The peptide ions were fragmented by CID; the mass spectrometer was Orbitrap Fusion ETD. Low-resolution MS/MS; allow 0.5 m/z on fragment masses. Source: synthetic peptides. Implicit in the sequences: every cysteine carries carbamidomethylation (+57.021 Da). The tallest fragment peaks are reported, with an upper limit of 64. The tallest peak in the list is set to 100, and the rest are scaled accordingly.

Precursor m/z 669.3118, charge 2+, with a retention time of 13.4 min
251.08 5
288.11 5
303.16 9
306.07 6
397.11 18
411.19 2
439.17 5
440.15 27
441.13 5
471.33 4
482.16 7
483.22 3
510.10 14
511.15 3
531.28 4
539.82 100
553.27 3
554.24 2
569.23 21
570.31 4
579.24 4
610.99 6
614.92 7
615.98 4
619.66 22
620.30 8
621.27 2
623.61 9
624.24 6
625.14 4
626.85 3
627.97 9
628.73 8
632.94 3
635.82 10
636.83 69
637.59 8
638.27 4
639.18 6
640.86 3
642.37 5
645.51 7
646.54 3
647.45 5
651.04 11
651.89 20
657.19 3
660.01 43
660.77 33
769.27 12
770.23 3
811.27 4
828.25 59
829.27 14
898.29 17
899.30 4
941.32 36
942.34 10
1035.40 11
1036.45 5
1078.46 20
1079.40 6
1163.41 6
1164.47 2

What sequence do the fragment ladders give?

A neutral mass of 1336.609 Da follows from the precursor at m/z 669.3118 with charge 2+.

Stepping through the y ions from the C-terminus, beginning from water plus a proton (19.018):
y2 303.16: +284.14 = a gap that fits F + H, or H + M(+15.99), or K/Q + R (order open)
y3 440.15: +136.99 = H
y4 569.23: +129.08 = E
y6 828.25: +259.02 = a gap that fits C(+57.02) + V, or K/Q + M (order open)
y7 941.32: +113.07 = L/I
y8 1078.46: +137.14 = H
From the final y ion to the whole peptide (MH+): 259.16 = a gap that fits C(+57.02) + V, or K/Q + M (order open)

The b series goes from the N-terminus, and its starting value is a proton (1.007):
b 397.11: +396.10 = a stretch that the mass alone does not identify
b 510.10: +112.99 = L/I
b 769.27: +259.17 = a gap that fits C(+57.02) + V, or K/Q + M (order open)
b 898.29: +129.02 = E
b 1035.40: +137.11 = H
b 1163.41: +128.01 = K/Q
The whole peptide (MH+ - H2O) lies 156.20 above the last b ion, matching R

From these steps alone: (259.16 Da)HL(259.17 Da)EH(K/Q)R. Each L may be isoleucine.

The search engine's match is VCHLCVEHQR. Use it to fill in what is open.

- VC[+57.0215]: calculated 259.099, observed 259.16
- C[+57.0215]V: calculated 259.099, observed 259.17
Peptide mass: 1336.613 Da (calculated).

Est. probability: 99%
Fragment matches:
y2 303.16
b3 397.11
y3 440.15
y3 13C 441.13
y7^2+ 471.33
a4 482.16
b4 510.10
b4 13C 511.15
y8^2+ 539.82
y4 569.23
y4 13C 570.31
y9^2+ 619.66
precursor-18^2+ 660.01
b6 769.27
b6 13C 770.23
y6-17 811.27
y6 828.25
y6 13C 829.27
b7 898.29
b7 13C 899.30
y7 941.32
y7 13C 942.34
b8 1035.40
b8 13C 1036.45
y8 1078.46
y8 13C 1079.40
b9 1163.41
b9 13C 1164.47